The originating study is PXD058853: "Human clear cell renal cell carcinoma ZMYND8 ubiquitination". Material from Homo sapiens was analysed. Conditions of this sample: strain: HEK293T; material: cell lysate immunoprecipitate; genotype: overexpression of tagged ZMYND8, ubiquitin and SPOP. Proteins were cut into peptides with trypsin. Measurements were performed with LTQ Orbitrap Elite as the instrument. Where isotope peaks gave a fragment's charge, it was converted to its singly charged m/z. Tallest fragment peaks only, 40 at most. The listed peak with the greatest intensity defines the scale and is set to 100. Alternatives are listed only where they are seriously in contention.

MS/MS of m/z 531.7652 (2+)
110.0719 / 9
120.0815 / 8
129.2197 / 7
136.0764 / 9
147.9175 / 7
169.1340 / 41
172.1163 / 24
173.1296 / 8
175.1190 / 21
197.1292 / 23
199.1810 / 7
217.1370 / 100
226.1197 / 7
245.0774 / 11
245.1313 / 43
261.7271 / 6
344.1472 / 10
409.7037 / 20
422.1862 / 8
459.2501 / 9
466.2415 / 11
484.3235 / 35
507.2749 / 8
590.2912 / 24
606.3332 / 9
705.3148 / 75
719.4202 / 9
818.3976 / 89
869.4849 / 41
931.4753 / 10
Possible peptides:
- MLIDMHFR, probability 99%
Modifications: none
Error: +0.8 ppm
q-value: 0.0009
Protein match: Fragile X messenger ribonucleoprotein 1 (FMR1, Q06787)
Position in protein: 183-190
Taxon: Homo sapiens
Observed mass: 1061.516 Da
Specificity: one end was not made by the enzyme
Assignments: 175.1190 -> y1, 459.2501 -> y3, 590.2912 -> y4, 705.3148 -> y5, 818.3976 -> y6, 409.7037 -> y6++, 931.4753 -> y7, 466.2415 -> y7++, 245.1313 -> b2, 217.1370 -> a2, 110.0719 -> immonium H, 120.0815 -> immonium F